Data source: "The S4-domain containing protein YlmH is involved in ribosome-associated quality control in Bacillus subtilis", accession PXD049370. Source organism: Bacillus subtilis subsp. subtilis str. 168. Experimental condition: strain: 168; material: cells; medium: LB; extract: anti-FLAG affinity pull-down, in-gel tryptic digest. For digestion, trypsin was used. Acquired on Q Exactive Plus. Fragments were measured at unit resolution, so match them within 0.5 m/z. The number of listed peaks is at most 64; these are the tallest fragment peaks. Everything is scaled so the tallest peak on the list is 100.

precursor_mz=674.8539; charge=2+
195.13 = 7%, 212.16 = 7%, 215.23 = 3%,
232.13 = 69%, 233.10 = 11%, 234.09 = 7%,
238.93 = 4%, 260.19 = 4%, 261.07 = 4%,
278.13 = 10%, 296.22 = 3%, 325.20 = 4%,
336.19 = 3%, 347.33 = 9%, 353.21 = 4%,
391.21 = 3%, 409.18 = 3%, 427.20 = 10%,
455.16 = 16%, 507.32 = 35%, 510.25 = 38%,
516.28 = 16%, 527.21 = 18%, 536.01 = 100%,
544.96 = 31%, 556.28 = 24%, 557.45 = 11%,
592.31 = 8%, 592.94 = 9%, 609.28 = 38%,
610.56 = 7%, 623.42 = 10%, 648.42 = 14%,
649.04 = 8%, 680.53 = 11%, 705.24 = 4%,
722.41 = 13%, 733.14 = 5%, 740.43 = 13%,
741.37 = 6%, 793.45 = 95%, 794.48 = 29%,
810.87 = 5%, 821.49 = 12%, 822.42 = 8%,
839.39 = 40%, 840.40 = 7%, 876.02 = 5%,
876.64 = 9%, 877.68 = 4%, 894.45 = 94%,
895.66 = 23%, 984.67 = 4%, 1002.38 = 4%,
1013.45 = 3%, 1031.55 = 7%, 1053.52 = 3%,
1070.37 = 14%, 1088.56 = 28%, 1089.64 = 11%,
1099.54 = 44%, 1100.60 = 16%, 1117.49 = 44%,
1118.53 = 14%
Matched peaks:
ion	m/z
y2	232.13
b2	261.07
y3	347.33
a4	427.20
b4	455.16
y4	510.25
y9++	516.28
y10++	544.96
b5	556.28
b5 13C	557.45
y5	609.28
b7-H2O	722.41
b7	740.43
b7 13C	741.37
y7	793.45
y7 13C	794.48
b8-H2O	821.49
b8-H2O 13C	822.42
b8	839.39
b8 13C	840.40
y8	894.45
b9	1002.38
y9-H2O	1013.45
y9	1031.55
y10	1088.56
y10 13C	1089.64
b10-H2O	1099.54
b10-H2O 13C	1100.60
b10	1117.49
b10 13C	1118.53
Candidates, best first:
  FIGHTIAVYDGR: 0.99
PTMs: none; Formula: C62H93N17O17; Precursor mass error: -0.2 ppm; Share of listed intensity explained: 67%; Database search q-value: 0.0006; From protein: Small ribosomal subunit protein uS19 (rpsS, P21476); Organism: Bacillus subtilis; Peptide ends: one end was not made by the enzyme; Residues the ladder does not order: F1-I2, I6-A7, G11-R12